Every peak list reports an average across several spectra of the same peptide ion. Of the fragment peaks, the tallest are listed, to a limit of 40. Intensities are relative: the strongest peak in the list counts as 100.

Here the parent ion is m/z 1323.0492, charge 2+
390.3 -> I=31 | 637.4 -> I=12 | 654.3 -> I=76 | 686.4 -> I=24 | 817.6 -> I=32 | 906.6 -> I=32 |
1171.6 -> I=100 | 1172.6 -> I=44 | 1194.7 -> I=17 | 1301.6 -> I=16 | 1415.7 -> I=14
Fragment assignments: 390.3 y_4, 654.3 y_6 +YT, 817.6 y_7 +Y, 1171.6 y_10 +PQE, 1415.7 y_12 +DE, 637.4 b_8-H2O or y_6-NH3, 1172.6 y_10 isotope
Plausible peptides: {"GPAGFPGAGGGSSDDDEPQEYYTGGEK": "low"}

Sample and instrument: Species: Zea mays. Fragmented by HCD. Fragment masses are of low resolution, good to about 0.5 m/z.